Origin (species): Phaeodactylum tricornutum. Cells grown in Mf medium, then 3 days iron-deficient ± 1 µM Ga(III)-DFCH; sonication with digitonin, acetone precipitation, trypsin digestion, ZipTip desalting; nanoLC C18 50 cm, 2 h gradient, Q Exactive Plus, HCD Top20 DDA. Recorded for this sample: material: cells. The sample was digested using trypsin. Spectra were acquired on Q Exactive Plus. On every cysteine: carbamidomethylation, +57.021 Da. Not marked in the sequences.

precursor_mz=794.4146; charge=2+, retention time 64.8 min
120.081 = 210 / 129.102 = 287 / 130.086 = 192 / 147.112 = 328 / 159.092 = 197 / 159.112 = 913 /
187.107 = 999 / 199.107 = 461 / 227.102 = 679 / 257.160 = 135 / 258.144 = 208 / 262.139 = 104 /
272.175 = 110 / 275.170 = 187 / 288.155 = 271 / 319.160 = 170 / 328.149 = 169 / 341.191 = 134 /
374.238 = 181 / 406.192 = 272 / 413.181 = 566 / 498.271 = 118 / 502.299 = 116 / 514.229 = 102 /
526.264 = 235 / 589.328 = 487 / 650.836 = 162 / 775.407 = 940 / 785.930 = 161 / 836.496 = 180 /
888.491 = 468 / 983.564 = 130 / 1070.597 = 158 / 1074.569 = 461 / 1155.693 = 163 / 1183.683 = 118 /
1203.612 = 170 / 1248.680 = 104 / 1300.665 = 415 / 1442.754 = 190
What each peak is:
- 129.102: y1-H2O
- 130.086: y1-NH3
- 147.112: y1
- 159.092: immonium W
- 159.112: a2
- 187.107: b2
- 199.107: int TP
- 227.102: int PE
- 257.160: y2-H2O
- 258.144: y2-NH3
- 275.170: y2
- 288.155: b3
- 328.149: int TPE
- 374.238: y3
- 413.181: int PEW
- 502.299: y4
- 514.229: int TPEW
- 526.264: int PEWI
- 589.328: y5
- 650.836: y10^2+
- 775.407: y6
- 888.491: y7
- 1074.569: y8
- 1203.612: y9
- 1300.665: y10
Best hit: SVTPEWIWSQVQK
Match probability: 0.99
Modifications: none
Precursor error: +3.4 ppm
Intensity explained: 80%
Cleavages seen: 11 of 12
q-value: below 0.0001
From protein: Citrate synthase (PHATRDRAFT_30145, B7G9P5)
Position in protein: 459-471
Species: Phaeodactylum tricornutum
Neutral mass: 1586.815 Da
Order taken from the database: S1-V2